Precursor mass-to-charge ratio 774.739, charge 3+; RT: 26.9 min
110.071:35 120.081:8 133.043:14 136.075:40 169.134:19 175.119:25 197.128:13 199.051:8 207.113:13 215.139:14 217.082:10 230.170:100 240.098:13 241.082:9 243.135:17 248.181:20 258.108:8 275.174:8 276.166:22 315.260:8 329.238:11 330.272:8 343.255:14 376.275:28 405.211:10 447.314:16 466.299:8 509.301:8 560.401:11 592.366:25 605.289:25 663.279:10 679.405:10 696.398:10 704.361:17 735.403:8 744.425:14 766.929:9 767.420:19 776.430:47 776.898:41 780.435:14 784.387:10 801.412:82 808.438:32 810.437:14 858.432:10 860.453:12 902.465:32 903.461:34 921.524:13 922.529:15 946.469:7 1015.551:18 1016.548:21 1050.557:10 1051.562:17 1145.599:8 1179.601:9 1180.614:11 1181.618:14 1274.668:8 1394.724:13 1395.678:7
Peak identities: 175.119 -> y1 | 276.166 -> y2 | 405.211 -> y3 | 605.289 -> y5 | 704.361 -> y6 | 801.412 -> y7 | 902.465 -> y8 | 1015.551 -> y9 | 592.366 -> b3 | 679.405 -> b4 | 808.438 -> b5 | 921.524 -> b6 | 1050.557 -> b7 | 1179.601 -> b8 | 784.387 -> y7-NH3 | 207.113 -> a2 | 136.075 -> Y immonium | 230.170 -> whole tag | 903.461 -> y8 iso1 | 1016.548 -> y9 iso1 | 1180.614 -> b8 iso1 | 1181.618 -> b8 iso2
Leading candidate: AYK[TMT6plex]SELEEQLTPVAEETR, almost certain, 99%
Modified residues: a TMT 6/10/11-plex tag on K3
Calculated mass: 2321.1954 Da
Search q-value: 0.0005
Protein: Apolipoprotein E (APOE, P02649)
Protein positions: 91-108
Organism: Homo sapiens
Observed mass: 2321.195 Da

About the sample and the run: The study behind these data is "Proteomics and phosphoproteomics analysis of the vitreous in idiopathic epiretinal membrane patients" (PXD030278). Sample origin: Homo sapiens. The study characterizes the vitreous proteome and phosphoproteome of patients with idiopathic epiretinal membrane, compared with patients with idiopathic macular hole as controls, to find fibrosis-related biomarkers and therapeutic targets. Samples were TMT-labelled and pooled, with parallel reaction monitoring used for verification. The proteins were cleaved with trypsin. For these measurements the instrument was Orbitrap Exploris 480 and fragmentation was done by HCD.